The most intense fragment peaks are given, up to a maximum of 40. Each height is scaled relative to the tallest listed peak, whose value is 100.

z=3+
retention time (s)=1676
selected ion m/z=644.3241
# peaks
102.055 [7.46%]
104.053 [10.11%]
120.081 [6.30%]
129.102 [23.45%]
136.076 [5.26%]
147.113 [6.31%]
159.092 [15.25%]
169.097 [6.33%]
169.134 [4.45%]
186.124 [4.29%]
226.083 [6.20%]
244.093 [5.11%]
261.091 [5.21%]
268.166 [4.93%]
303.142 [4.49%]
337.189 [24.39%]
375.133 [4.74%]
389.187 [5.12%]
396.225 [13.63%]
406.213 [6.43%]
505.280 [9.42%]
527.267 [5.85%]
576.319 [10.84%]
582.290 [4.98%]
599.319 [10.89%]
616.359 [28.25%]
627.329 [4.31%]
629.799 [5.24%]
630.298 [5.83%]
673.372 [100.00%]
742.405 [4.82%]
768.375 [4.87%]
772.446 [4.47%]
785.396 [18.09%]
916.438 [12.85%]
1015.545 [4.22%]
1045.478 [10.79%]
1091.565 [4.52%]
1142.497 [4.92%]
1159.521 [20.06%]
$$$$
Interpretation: KVENQWMENVPAVQMK
How sure: confident
Close rivals: none in contention
Matched intensity: 84% | Cleavages seen: 10 of 15 | From protein: Conserved hypothetical archaeal protein (MMP1721, Q6LWI8) | Position in protein: 197-212 | Order not shown by the fragments: K1-Q5, Q14-M15
Ions assigned: y1 (147.113), y3 (406.213), y4 (505.280), y5 (576.319), y6 (673.372), y6++ (337.189), y7 (772.446), b5 (599.319), b6 (785.396), b7 (916.438), b8 (1045.478), b9 (1159.521), b10++ (629.799), y1-H2O (129.102), y3-NH3 (389.187), b5-NH3 (582.290), b6-NH3 (768.375), b9-NH3 (1142.497), int PA (169.097), int EN-H2O (226.083), int EN (244.093), int ME (261.091), int VPA (268.166), int MEN (375.133), int PAVQ (396.225), int PAVQM (527.267), imm E (102.055), imm M (104.053), imm W (159.092), b10++ isotope (630.298)

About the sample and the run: The study's record names Nitratidesulfovibrio vulgaris str. Hildenborough and Methanococcus maripaludis S2. Sample conditions: treatment: monoculture; material: whole cells; medium: CCMA medium, anaerobic, 37 °C; time: stationary phase. Digest: trypsin. The measurements used Orbitrap Exploris 480 as the mass spectrometer and HCD for fragmentation.